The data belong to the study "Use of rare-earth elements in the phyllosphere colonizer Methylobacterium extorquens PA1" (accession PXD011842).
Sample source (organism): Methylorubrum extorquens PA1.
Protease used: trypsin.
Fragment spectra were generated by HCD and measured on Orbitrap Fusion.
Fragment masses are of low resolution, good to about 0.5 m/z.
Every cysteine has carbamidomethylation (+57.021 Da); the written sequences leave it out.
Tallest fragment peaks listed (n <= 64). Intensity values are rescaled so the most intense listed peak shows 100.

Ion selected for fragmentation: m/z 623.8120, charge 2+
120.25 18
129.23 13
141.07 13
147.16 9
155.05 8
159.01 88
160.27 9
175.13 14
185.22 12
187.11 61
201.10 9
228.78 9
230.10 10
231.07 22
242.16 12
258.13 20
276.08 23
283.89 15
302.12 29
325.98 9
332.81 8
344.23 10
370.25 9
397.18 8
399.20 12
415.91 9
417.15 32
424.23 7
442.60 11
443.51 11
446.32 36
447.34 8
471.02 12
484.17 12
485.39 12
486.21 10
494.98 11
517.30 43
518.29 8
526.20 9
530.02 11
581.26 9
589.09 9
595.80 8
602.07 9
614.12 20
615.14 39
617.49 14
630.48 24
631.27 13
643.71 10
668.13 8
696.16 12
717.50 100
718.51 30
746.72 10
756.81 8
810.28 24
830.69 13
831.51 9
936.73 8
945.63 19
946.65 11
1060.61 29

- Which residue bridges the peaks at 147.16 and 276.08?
  For a gap of 128.92, the match is glutamate (E), with residue mass 129.04.

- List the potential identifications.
  DADDLSIAGIEK
Confidence: secure, 99%
Runners-up: none

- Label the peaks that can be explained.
  y1 +K = 147.16, y2 +E = 276.08, y4 +GI = 446.32, y5 +A = 517.30, y6 +I = 630.48, y7 +S = 717.50, y8 +L = 830.69, y8^2+ = 415.91, y9 +D = 945.63, y10 +D = 1060.61, b2 +DA = 187.11, b3 +D = 302.12, b4 +D = 417.15, y1-H2O = 129.23, b4-H2O = 399.20, a2 = 159.01, p-H2O^2+ = 615.14, y4 isotope = 447.34, y5 isotope = 518.29, y7 isotope = 718.51, y8 isotope = 831.51, y9 isotope = 946.65

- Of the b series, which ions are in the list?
  b2, b3 and b4.

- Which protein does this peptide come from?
  Dihydrolipoyllysine-residue succinyltransferase component of 2-oxoglutarate dehydrogenase complex (odhB, A0AAX3WJI1), residues 323 to 334 (not unique: other genes encoding it, 2).

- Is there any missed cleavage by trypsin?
  Missed cleavages: none.

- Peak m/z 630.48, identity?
  m/z 630.48 corresponds to y6, i.e. the last 6 residues (IAGIEK), charge 1+.